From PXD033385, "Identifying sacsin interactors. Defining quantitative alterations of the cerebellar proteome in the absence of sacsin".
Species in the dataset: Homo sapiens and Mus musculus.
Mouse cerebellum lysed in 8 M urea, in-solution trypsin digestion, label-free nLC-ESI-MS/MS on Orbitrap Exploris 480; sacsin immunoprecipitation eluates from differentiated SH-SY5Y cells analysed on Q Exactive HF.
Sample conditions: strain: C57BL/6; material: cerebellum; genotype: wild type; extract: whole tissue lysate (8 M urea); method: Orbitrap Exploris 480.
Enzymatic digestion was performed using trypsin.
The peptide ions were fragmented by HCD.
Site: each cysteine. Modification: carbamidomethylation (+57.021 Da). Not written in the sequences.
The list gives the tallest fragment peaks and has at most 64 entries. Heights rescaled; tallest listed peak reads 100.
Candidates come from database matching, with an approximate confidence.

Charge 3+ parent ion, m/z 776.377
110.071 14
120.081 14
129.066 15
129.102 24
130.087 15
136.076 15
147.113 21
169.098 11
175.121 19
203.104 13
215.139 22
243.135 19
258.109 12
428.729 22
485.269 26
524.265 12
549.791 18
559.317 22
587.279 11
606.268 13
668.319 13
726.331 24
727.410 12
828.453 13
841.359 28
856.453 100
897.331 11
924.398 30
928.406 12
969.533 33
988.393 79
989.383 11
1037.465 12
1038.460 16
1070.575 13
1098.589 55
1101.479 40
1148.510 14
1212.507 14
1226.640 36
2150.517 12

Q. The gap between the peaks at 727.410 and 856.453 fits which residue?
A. The distance between the peaks is 129.043, which fits the residue mass of glutamate (E), 129.043.

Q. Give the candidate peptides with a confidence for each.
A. TTTRVPAELEQIM[Oxidation]DSDTFEK [fairly confident, 90%]

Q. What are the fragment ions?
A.
ion	m/z
immonium F	120.081
y1-H2O	129.102
y1-NH3	130.087
y1	147.113
int(PA)	169.098
b2	203.104
int(EL-CO)	215.139
int(EL)	243.135
int(EQ)	258.109
b8²⁺	428.729
b9²⁺	485.269
y4	524.265
b10²⁺	549.791
b5	559.317
y10-H2O²⁺	606.268
y6	726.331
b7	727.410
a8	828.453
y7	841.359
b8	856.453
y8-CH4SO	924.398
b9	969.533
y8	988.393
b10	1098.589
y9	1101.479
y10-NH3	1212.507
b11	1226.640